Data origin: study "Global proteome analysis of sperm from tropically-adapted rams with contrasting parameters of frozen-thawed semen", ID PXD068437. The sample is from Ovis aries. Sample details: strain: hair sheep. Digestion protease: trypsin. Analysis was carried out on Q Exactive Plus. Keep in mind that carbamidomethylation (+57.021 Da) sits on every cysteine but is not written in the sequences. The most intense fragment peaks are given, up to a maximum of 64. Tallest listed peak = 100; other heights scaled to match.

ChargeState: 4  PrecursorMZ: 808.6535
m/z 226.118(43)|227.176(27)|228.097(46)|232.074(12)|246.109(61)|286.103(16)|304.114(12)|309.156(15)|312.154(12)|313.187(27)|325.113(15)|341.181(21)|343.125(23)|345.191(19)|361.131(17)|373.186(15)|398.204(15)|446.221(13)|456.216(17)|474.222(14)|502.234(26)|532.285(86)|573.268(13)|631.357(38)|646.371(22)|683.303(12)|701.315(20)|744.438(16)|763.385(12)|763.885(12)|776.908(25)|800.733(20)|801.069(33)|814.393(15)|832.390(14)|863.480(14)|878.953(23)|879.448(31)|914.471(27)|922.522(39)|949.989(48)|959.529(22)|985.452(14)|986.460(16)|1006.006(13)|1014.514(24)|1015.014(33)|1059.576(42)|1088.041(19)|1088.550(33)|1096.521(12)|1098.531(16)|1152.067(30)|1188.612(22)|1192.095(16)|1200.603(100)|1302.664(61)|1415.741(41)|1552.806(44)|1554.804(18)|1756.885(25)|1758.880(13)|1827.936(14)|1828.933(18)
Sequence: SGTIGSSELPGAFEAAGFHLNEHLYNMIIR
Est. probability: 0.99
Could also be: nothing close
PTMs: none; Chemical formula: C144H219N39O44S; Theoretical neutral mass: 3230.5819 Da; Precursor mass error: +0.9 ppm; Bonds covered: 15 of 29; Neutral mass: 3230.585 Da; Order taken from the database: S1-T3, I4-L9, G11-A12, G17-F18, L24-Y25, N26-R30
Peak annotations: 226.118 (internal PGA), 227.176 (internal II), 228.097 (b(3)-H2O+), 246.109 (b(3)+), 286.103 (internal SSE-H2O), 304.114 (internal SSE), 341.181 (b(4)-H2O+), 373.186 (internal PGAF), 398.204 (b(5)-H2O+), 502.234 (internal PGAFE), 573.268 (internal PGAFEA), 646.371 (y(5)+), 701.315 (b(8)-H2O+), 776.908 (y(12)++), 800.733 (y(21)+++), 801.069 (y(21)+++ isotope), 814.393 (b(9)-H2O+), 878.953 (y(14)++), 879.448 (y(14)++ isotope), 914.471 (y(15)++), 922.522 (y(7)+), 949.989 (y(16)++), 1006.006 (y(17)-NH3++), 1014.514 (y(17)++), 1015.014 (y(17)++ isotope), 1059.576 (y(8)+), 1088.041 (y(18)++), 1088.550 (y(18)++ isotope), 1152.067 (y(20)++), 1188.612 (y(9)+), 1192.095 (y(21)-NH3++), 1200.603 (y(21)++), 1302.664 (y(10)+), 1415.741 (y(11)+), 1552.806 (y(12)+), 1756.885 (y(14)+), 1827.936 (y(15)+), 1828.933 (y(15)+ isotope)